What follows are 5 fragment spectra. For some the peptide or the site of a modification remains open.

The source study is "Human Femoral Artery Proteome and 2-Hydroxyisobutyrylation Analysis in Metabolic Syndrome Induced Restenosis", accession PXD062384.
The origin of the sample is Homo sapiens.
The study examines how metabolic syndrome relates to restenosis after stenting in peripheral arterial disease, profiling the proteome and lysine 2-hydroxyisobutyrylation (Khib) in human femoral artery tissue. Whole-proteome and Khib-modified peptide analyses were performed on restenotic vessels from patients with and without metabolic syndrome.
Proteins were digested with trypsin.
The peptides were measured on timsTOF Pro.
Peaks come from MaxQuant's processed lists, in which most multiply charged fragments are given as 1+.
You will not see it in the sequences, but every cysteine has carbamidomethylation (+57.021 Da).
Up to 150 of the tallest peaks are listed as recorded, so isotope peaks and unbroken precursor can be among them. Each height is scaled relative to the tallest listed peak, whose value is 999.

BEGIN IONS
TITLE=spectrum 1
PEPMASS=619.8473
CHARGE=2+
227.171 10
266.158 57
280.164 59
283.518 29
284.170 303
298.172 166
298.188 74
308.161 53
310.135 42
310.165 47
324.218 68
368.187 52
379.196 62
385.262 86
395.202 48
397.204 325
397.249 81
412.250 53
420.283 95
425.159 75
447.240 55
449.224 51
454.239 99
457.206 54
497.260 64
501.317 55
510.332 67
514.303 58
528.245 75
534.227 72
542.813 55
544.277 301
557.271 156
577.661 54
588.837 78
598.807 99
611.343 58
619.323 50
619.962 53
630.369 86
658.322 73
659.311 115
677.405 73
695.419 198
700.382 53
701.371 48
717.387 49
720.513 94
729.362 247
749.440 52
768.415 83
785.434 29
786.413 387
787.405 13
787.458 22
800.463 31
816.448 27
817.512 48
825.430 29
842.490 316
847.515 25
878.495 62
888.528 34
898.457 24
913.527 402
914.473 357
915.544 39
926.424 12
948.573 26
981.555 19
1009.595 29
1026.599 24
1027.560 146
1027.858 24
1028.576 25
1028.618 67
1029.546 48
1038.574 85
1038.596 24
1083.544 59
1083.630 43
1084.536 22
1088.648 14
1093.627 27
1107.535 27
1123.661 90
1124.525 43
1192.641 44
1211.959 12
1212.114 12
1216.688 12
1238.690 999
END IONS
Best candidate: unknown

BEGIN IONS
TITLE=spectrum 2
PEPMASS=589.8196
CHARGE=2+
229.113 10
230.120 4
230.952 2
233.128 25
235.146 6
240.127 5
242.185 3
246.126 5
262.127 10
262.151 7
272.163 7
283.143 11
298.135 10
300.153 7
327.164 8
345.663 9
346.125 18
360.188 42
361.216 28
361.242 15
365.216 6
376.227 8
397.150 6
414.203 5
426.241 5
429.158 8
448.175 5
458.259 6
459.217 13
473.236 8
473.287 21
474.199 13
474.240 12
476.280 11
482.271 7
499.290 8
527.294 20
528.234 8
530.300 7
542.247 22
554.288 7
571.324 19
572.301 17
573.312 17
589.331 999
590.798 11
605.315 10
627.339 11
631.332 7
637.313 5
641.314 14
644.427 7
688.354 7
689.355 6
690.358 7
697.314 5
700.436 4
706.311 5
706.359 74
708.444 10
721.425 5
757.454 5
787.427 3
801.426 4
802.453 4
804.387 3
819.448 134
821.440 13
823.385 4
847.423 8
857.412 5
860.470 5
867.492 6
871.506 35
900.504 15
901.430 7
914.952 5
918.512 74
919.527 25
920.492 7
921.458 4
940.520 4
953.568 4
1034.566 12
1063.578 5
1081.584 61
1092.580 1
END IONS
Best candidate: PYVLTEDTLK - high
Fragment ions: a2 (233.128), y2-H2O (242.185), internal-TED (346.125), b3 (360.188), y3 (361.242), y4-H2O (458.259), y4 (476.280), y5 (605.315), y6-H2O (688.354), y6-H2O isotope (689.355), y6 (706.359), y7-H2O (801.426), y7 (819.448), y8-H2O (900.504), b8-H2O (901.430), y8 (918.512), y9-H2O (1063.578), y9 (1081.584)

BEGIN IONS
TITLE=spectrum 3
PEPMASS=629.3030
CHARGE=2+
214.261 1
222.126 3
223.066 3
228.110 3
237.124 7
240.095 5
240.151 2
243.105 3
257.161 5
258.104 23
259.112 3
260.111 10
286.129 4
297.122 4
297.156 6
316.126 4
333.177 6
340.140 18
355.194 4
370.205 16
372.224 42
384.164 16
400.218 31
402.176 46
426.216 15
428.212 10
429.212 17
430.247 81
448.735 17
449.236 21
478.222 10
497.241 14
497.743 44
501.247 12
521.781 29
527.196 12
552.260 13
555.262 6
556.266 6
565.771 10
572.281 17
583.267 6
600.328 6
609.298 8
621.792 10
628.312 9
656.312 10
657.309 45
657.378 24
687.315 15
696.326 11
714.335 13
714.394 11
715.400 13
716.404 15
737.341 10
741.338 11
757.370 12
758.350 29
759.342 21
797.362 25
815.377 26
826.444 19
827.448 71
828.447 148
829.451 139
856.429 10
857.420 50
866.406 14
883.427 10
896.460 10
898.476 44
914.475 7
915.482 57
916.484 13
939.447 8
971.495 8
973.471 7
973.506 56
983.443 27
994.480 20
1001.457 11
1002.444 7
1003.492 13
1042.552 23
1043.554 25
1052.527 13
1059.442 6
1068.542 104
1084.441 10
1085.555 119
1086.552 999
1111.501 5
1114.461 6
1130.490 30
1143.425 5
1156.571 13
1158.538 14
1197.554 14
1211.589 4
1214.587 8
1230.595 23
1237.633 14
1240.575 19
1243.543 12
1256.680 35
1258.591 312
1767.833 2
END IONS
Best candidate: not identified

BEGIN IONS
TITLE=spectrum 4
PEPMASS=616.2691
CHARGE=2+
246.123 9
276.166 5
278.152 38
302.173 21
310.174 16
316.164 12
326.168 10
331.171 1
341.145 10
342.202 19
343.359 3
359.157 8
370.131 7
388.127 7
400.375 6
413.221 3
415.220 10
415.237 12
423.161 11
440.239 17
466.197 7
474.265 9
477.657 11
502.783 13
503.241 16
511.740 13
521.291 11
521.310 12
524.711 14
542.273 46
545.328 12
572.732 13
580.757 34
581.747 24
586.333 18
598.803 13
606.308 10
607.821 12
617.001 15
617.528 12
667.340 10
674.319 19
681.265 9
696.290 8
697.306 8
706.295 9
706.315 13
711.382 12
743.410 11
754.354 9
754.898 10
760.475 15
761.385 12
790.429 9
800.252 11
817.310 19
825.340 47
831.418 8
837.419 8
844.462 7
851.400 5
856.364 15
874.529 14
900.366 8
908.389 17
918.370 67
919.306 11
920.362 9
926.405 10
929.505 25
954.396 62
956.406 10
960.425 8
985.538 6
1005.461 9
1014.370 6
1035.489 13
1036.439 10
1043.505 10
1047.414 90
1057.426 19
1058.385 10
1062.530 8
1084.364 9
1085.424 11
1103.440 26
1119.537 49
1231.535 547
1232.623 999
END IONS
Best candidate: ALETQMEEMK, carrying a sodium ion in place of a proton (+21.982 Da) at an undetermined site - fairly high
Fragment ions: y2 (278.152), b4 (415.220), y9++ (580.757), b6 (674.319), y6 (817.310), b7 (825.340), y7-H2O (900.366), y7 (918.370), b8 (954.396), y8 (1047.414), a9 (1057.426), b9 (1085.424), p (1231.535)

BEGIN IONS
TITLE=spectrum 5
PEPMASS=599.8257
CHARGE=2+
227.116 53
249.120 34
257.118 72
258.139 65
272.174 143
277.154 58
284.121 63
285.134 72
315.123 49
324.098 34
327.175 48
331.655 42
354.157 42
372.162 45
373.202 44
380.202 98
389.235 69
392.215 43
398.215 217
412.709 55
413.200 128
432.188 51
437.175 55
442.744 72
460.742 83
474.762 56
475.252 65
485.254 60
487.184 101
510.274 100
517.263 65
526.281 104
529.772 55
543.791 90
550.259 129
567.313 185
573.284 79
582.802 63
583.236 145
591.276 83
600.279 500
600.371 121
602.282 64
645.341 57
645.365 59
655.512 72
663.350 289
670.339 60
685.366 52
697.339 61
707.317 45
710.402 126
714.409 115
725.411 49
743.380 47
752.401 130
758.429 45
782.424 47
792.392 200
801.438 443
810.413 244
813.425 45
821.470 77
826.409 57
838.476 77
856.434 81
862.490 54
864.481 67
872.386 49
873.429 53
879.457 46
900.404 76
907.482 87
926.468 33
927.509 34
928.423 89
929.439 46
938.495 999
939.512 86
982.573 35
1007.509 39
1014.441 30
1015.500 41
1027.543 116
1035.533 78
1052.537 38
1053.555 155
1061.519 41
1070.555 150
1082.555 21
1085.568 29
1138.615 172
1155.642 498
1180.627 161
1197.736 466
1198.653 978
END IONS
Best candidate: IFHSDPLIEK - high
Fragment ions: b3-H2O (380.202), y3 (389.235), y7-H2O++ (392.215), b3 (398.215), internal-HSDP (437.175), y8-H2O++ (460.742), b4 (485.254), b6 (697.339), y6 (714.409), a7 (782.424), b7-H2O (792.392), y7 (801.438), b7 (810.413), y8 (938.495), b9 (1052.537), y9 (1085.568), p (1198.653)